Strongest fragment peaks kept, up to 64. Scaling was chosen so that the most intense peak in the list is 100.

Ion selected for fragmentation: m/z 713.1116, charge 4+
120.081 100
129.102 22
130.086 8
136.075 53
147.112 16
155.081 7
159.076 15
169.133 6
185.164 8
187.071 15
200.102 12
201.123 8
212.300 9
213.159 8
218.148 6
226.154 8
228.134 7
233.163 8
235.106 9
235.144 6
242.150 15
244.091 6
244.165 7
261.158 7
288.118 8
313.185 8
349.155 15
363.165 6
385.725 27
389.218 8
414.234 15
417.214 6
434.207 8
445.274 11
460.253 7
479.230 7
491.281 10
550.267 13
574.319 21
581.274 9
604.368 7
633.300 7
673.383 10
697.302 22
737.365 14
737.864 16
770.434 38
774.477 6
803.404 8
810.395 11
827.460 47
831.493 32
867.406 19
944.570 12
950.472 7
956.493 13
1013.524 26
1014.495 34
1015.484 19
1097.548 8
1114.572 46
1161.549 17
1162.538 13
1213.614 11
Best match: LAM[Oxidation]FAM[Oxidation]LGFFIQAYVTGEGPVENLAK
Chance of being right: 0.99
Lower-ranked matches: nothing close
Mods: oxidation on M3 and oxidation on M6; Molecular formula: C132H201N29O37S2; Precursor error: -0.2 ppm; Share of listed intensity explained: 73%; Cleavages seen: 16 of 25; Order not shown by the fragments: L1-F4, I11-V15, N23-L24
Explained peaks:
120.081 100 Imm-F
129.102 22 y1-H2O
130.086 8 y1-NH3
136.075 53 Imm-Y
147.112 16 y1
155.081 7 internal GP
159.076 15 internal TG
169.133 6 ?
185.164 8 ?
187.071 15 internal GE
200.102 12 internal QA
201.123 8 y2-NH3
212.300 9 ?
213.159 8 ?
218.148 6 y2
226.154 8 ?
228.134 7 internal NL
233.163 8 internal FI-CO
235.106 9 internal AY
235.144 6 ?
242.150 15 internal IQ
244.091 6 internal EN
244.165 7 ?
261.158 7 internal FI
288.118 8 internal TGE
313.185 8 internal IQA
349.155 15 ?
363.165 6 internal QAY
385.725 27 y7²⁺
389.218 8 internal FIQ
414.234 15 y8²⁺
417.214 6 ?
434.207 8 ?
445.274 11 y4
460.253 7 internal FIQA
479.230 7 b4
491.281 10 ?
550.267 13 b5
574.319 21 y5
581.274 9 ?
604.368 7 ?
633.300 7 b6-CH4SO
673.383 10 y6
697.302 22 b6
737.365 14 ?
737.864 16 ?
770.434 38 y7
774.477 6 ?
803.404 8 b8-CH4SO
810.395 11 b7
827.460 47 y8
831.493 32 ?
867.406 19 b8
944.570 12 ?
950.472 7 prec³⁺
956.493 13 y9
1013.524 26 y10
1014.495 34 ?
1015.484 19 ?
1097.548 8 y11-NH3
1114.572 46 y11
1161.549 17 b10
1162.538 13 ?
1213.614 11 ?

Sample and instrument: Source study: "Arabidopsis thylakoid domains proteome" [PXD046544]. Sample origin: Arabidopsis thaliana. Thylakoids from rosettes solubilised with digitonin, fractions pelleted by differential centrifugation; short SDS-PAGE, in-gel trypsin digestion; C18 nanoLC 60 min gradient, Q Exactive HF data-dependent MS/MS, iRT peptides spiked. Sample conditions: strain: Col-0; genotype: wild type; material: thylakoid stroma lamellae fraction. The peptides come from proteins digested with trypsin. The method of fragmentation was HCD.